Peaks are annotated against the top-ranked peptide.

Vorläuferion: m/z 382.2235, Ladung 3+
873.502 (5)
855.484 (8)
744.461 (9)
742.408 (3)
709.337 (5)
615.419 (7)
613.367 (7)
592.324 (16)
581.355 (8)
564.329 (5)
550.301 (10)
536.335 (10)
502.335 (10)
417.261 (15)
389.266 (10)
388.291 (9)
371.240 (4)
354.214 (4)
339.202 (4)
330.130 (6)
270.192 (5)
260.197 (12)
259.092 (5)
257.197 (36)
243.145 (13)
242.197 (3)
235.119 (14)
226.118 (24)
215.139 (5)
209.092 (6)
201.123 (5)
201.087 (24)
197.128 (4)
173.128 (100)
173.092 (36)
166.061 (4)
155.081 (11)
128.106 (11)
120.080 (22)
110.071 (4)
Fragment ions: y2+ = 260.197; y3+ = 388.291; y4+ = 502.335; y5+ = 615.419; y6+ = 744.461; y7+ = 873.502; b2+ = 201.123; a2+ = 173.128; int(AEE) = 330.130; int(NKK) = 371.240
Likeliest peptide: SIAEELNKKL
ID confidence: 0.99
Modified residues: none | Formula: C50H89N13O17 | Theoretical neutral mass: 1143.6499 Da | Mass error: -1.1 ppm | Intensity explained: 33% | Bond coverage: 7 of 9 | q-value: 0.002 | Protein match: DNA-directed RNA polymerase III subunit RPC8 (POLR3H, Q9Y535) | Observed mass: 1143.649 Da | Residues the ladder does not order: S1-I2, K9-L10

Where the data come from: Taxon: Homo sapiens. Conditions of this sample: run type: fraction series; strain: SK-N-MC expressing HLA-A*02:01; material: cells; health: Ewing sarcoma; treatment: untreated; extract: HLA class I peptides (bb7.2 immunoprecipitation); fraction: 9. No protease digestion was performed before the peptides were measured. Mass spectrometer used: Orbitrap Fusion.